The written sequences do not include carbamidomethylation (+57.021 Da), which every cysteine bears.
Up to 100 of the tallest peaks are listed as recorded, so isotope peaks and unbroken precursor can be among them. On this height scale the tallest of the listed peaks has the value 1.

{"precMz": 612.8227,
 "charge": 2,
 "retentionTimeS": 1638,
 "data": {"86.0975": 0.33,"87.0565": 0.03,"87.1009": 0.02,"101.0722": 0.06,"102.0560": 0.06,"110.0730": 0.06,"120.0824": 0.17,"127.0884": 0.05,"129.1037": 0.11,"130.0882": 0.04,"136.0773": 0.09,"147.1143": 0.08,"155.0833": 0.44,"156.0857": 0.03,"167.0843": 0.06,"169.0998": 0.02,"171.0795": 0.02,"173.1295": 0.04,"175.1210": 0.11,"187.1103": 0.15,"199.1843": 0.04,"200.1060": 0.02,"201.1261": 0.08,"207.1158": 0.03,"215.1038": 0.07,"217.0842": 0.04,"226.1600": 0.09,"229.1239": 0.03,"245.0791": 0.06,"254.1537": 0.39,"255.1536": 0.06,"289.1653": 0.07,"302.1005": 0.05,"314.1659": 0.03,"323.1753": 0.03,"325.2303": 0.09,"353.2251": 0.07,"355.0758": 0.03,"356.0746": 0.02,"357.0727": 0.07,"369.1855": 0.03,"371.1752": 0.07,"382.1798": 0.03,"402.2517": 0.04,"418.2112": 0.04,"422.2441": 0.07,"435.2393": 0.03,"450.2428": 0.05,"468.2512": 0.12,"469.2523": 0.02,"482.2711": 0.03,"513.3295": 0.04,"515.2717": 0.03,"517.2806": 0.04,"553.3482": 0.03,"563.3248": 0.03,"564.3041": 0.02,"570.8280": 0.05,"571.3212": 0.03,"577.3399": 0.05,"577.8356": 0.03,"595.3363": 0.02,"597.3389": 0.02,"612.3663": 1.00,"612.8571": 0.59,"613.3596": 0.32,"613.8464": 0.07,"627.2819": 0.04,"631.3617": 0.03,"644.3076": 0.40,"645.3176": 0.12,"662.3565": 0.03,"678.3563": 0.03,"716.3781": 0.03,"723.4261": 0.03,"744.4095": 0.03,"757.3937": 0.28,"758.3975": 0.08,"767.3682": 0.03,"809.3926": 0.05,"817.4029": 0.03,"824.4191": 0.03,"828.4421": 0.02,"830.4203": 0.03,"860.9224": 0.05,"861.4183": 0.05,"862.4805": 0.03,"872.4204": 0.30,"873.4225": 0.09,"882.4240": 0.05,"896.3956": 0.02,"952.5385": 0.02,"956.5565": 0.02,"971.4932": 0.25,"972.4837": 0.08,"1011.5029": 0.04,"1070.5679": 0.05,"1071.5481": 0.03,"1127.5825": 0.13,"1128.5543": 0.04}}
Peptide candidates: {"PGVVDLPEENR": "confident, 99%"}
PTMs: none; Chemical formula: C52H85N15O19; Theoretical neutral mass: 1223.6146 Da; Share of listed intensity explained: 44%; Backbone bonds with an ion: 9 of 10; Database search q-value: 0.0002; Protein match: Double-strand-break repair protein rad21 homolog (RAD21, O60216); Observed mass: 1223.631 Da; Residues the ladder does not order: P7-E8
Ion assignments: 155.0833 [b2] | 644.3076 [y5] | 254.1537 [b3] | 86.0975 [imm. L/I] | 872.4204 [y7] | 757.3937 [y6] | 971.4932 [y8] | 187.1103 [int VD-CO] | 1127.5825 [y10] | 468.2512 [b5] | 175.1210 [y1] | 226.1600 [a3] | 325.2303 [a4] | 873.4225 [y7+i] | 758.3975 [y6+i] | 353.2251 [b4] | 289.1653 [y2] | 215.1038 [int VD] | 102.0560 [imm. E] | 127.0884 [a2] | 1070.5679 [y9] | 450.2428 [b5-H2O] | 627.2819 [y5-NH3] | 418.2112 [y3] | 156.0857 [b2+i] | 563.3248 [b6-H2O] | 87.0565 [imm. N] | 469.2523 [b5+i] | 87.1009 [imm. L/I+i]

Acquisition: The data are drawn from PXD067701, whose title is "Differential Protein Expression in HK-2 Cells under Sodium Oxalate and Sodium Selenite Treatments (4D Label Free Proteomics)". The origin of the sample is Homo sapiens. Recorded for this sample: strain: HK-2; material: cells. Proteins were digested with trypsin. The instrument was Q Exactive, and the fragmentation method was HCD.